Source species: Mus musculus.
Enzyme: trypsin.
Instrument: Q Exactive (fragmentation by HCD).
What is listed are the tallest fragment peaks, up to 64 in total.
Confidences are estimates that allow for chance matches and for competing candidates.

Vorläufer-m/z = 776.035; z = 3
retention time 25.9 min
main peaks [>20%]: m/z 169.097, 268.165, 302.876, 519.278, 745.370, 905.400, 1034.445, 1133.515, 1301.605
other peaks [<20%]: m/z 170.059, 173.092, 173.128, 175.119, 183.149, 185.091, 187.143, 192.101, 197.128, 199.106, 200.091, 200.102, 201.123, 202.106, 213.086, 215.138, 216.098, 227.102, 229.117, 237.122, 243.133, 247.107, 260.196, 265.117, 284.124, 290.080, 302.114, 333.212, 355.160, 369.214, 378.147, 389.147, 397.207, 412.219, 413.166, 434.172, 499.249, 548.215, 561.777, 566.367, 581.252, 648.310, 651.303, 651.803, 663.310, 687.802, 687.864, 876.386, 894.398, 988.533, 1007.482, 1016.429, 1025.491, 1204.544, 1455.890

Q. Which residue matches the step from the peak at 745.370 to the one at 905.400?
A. The gap comes to 160.030. The residue that fits is cysteine (C) with carbamidomethylation, residue mass 160.031.

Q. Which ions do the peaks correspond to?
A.
745.370 → y7
905.400 → y8
1034.445 → y9
1301.605 → y12
169.097 → internal PA
1133.515 → y10
268.165 → internal PAV
519.278 → y5
413.166 → internal PEGE
1204.544 → y11
237.122 → a2
333.212 → y3
227.102 → internal PE
265.117 → b2
397.207 → internal PAVE
651.803 → y12^2+i
1007.482 → b9-H2O
201.123 → internal VE-CO
894.398 → b8-H2O
247.107 → b2-H2O
229.117 → internal VE
651.303 → y12^2
1016.429 → y9-H2O
1025.491 → b9
389.147 → internal VEC(cam)
216.098 → internal SQ
648.310 → y6
187.143 → internal LT-CO
378.147 → b3-H2O
215.138 → internal LT
197.128 → internal LT-H2O
284.124 → internal PEG
290.080 → internal EC(cam)
199.106 → internal PE-CO
434.172 → internal MSSQ

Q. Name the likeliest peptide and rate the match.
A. YTMSSQLTLPAVEC(cam)PEGESVK (0.99)

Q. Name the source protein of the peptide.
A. Igh protein (Igh, Q8VCX4), residues 207 to 227; number of other genes with the same peptide: 4.

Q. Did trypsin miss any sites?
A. The peptide contains none.

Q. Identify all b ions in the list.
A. b2 and b9.

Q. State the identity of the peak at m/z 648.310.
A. Identity of m/z 648.310: y6 - the last 6 residues (EGESVK), charge 1+.